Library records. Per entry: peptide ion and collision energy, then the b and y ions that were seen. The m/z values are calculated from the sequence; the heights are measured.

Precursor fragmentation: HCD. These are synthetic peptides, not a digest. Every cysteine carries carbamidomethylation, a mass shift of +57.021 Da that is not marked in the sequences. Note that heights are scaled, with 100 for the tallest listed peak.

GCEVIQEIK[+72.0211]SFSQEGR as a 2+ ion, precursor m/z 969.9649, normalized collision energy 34
175.119 <22> [y1] 232.140 <39> [y2] 347.102 <11> [b3] 361.183 <15> [y3] 446.170 <9> [b4] 489.242 <12> [y4] 559.254 <2> [b5] 576.274 <36> [y5] 723.342 <28> [y6] 810.374 <93> [y7]
1010.490 <97> [y8] 1123.574 <70> [y9] 1129.556 <2> [b9] 1252.617 <74> [y10] 1380.675 <100> [y11] 1493.759 <64> [y12] 1592.828 <8> [y13] 1721.870 <4> [y14]

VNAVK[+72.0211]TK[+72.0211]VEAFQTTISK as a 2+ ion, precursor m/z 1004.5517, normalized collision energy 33
147.113 <5> [y1] 214.119 <46> [b2] 234.145 <16> [y2] 285.156 <100> [b3] 347.229 <9> [y3] 384.224 <13> [b4] 448.277 <11> [y4] 549.324 <16> [y5] 584.340 <7> [b5] 677.383 <14> [y6]
685.388 <3> [b6] 730.393 <3> [b12(2+)] 812.943 <1> [y13(2+)] 824.451 <15> [y7] 885.504 <4> [b7] 895.488 <18> [y8] 931.499 <1> [b16(2+)] 984.572 <2> [b8] 1024.531 <34> [y9] 1113.615 <1> [b9]
1123.599 <31> [y10] 1323.715 <21> [y11] 1424.763 <32> [y12] 1624.879 <19> [y13] 1723.948 <2> [y14] 1794.985 <1> [y15]

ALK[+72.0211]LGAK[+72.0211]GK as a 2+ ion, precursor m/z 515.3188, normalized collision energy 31
147.113 <9> [y1] 185.128 <27> [b2] 204.134 <14> [y2] 385.245 <63> [b3] 404.250 <23> [y3] 423.258 <20> [y7(2+)] 442.266 <11> [b8(2+)] 475.287 <9> [y4] 479.800 <6> [y8(2+)] 532.309 <98> [y5]
555.350 <1> [b5] 626.387 <1> [b6] 645.393 <100> [y6] 826.503 <1> [b7] 845.509 <49> [y7] 958.593 <1> [y8]

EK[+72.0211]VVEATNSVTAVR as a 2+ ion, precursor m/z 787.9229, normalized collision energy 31
175.119 <75> [y1] 274.187 <7> [y2] 330.166 <75> [b2] 345.224 <8> [y3] 429.234 <63> [b3] 446.272 <21> [y4] 472.240 <1> [b8(2+)] 528.303 <10> [b4] 545.341 <5> [y5] 565.290 <6> [b10(2+)]
573.809 <5> [y11(2+)] 632.373 <13> [y6] 651.333 <15> [b12(2+)] 657.345 <2> [b5] 723.402 <2> [y13(2+)] 746.416 <30> [y7] 847.463 <55> [y8] 918.500 <68> [y9] 1030.505 <3> [b9] 1047.543 <79> [y10]
1146.611 <100> [y11] 1245.680 <69> [y12]

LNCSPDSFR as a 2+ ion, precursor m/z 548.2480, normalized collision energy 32
175.119 <44> [y1] 228.134 <57> [b2] 311.153 <20> [y5(2+)] 322.187 <6> [y2] 354.669 <1> [y6(2+)] 388.165 <11> [b3] 409.219 <32> [y3] 434.685 <3> [y7(2+)] 475.197 <4> [b4] 491.706 <1> [y8(2+)]
524.246 <9> [y4] 621.299 <100> [y5] 708.331 <57> [y6] 868.362 <61> [y7] 921.377 <1> [b8] 982.405 <10> [y8]

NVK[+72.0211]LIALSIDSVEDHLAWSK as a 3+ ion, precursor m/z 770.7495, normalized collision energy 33
147.113 <24> [y1] 214.119 <27> [b2] 234.145 <35> [y2] 414.235 <100> [b3] 420.224 <29> [y3] 491.261 <21> [y4] 527.319 <21> [b4] 604.345 <19> [y5] 640.403 <8> [b5] 643.804 <7> [y11(2+)]
700.346 <9> [y12(2+)] 711.440 <6> [b6] 741.404 <25> [y6] 743.862 <16> [y13(2+)] 800.404 <6> [y14(2+)] 835.923 <16> [y15(2+)] 856.431 <18> [y7] 892.465 <14> [y16(2+)] 985.474 <35> [y8] 1084.542 <14> [y9]
1171.574 <33> [y10] 1286.601 <58> [y11] 1399.685 <20> [y12] 1486.717 <44> [y13] 1599.801 <8> [y14] 1670.838 <15> [y15]

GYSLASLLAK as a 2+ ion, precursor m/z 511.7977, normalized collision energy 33
147.113 <50> [y1] 218.150 <44> [y2] 221.092 <68> [b2] 308.124 <45> [b3] 331.234 <40> [y3] 531.350 <44> [y5] 602.387 <100> [y6] 715.471 <36> [y7] 802.503 <77> [y8]

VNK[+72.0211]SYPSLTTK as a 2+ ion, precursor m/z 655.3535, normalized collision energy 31
147.113 <30> [y1] 214.119 <30> [b2] 248.160 <10> [y2] 349.208 <26> [y3] 414.235 <32> [b3] 448.740 <3> [y8(2+)] 462.292 <19> [y4] 481.253 <9> [b8(2+)] 501.267 <4> [b4] 548.798 <3> [y9(2+)]
549.324 <18> [y5] 582.301 <3> [b10(2+)] 605.819 <6> [y10(2+)] 646.377 <100> [y6] 664.330 <7> [b5] 761.383 <13> [b6] 809.440 <49> [y7] 896.472 <67> [y8] 1096.589 <32> [y9] 1210.631 <6> [y10]

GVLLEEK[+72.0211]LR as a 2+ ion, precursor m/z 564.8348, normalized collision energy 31
157.097 <37> [b2] 175.119 <100> [y1] 270.181 <35> [b3] 288.203 <16> [y2] 309.184 <9> [y4(2+)] 383.265 <7> [b4] 430.248 <8> [y6(2+)] 477.779 <3> [b8(2+)] 486.790 <1> [y7(2+)] 488.319 <12> [y3]
512.308 <1> [b5] 536.324 <13> [y8(2+)] 617.362 <15> [y4] 746.404 <58> [y5] 841.467 <2> [b7] 859.488 <32> [y6] 954.551 <1> [b8] 972.572 <10> [y7]

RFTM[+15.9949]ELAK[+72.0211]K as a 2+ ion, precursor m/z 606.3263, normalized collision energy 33
147.113 <63> [y1] 304.177 <3> [b2] 341.155 <5> [b5(2+)] 347.229 <91> [y2] 397.697 <4> [b6(2+)] 405.224 <3> [b3] 418.266 <25> [y3] 531.350 <12> [y4] 552.260 <4> [b4] 660.393 <3> [y5]
681.302 <35> [b5] 794.387 <29> [b6] 865.424 <100> [b7] 1055.544 <3> [y8] 1065.540 <47> [b8]

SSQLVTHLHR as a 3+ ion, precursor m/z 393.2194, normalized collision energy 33
175.071 <21> [b2] 175.119 <73> [y1] 281.664 <49> [y4(2+)] 303.130 <5> [b3] 312.178 <58> [y2] 332.188 <47> [y5(2+)] 381.722 <21> [y6(2+)] 425.262 <86> [y3] 438.264 <10> [y7(2+)] 562.321 <54> [y4]
663.369 <100> [y5] 762.437 <52> [y6] 875.521 <15> [y7]

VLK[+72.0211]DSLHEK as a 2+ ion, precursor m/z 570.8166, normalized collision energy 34
147.113 <8> [y1] 213.160 <15> [b2] 276.155 <8> [y2] 413.214 <25> [y3] 413.276 <8> [b3] 464.740 <24> [y7(2+)] 521.282 <32> [y8(2+)] 526.298 <5> [y4] 528.303 <1> [b4] 613.330 <25> [y5]
615.335 <1> [b5] 728.357 <58> [y6] 865.478 <2> [b7] 928.473 <100> [y7] 994.520 <1> [b8] 1041.557 <21> [y8]

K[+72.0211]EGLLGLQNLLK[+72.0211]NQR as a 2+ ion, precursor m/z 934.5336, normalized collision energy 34
175.119 <41> [y1] 330.166 <31> [b2] 387.187 <53> [b3] 417.220 <22> [y3] 500.271 <15> [b4] 617.337 <23> [y4] 730.421 <16> [y5] 843.505 <11> [y6] 957.548 <28> [y7] 1085.606 <43> [y8]
1198.690 <16> [y9] 1255.712 <100> [y10] 1368.796 <51> [y11] 1481.880 <7> [y12] 1538.901 <23> [y13]

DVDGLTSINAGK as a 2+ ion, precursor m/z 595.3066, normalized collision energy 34
147.113 <92> [y1] 204.134 <20> [y2] 215.103 <61> [b2] 275.171 <32> [y3] 330.130 <10> [b3] 387.151 <25> [b4] 389.214 <56> [y4] 502.298 <19> [y5] 589.330 <45> [y6] 690.378 <100> [y7]
803.462 <18> [y8] 860.484 <30> [y9] 975.511 <72> [y10]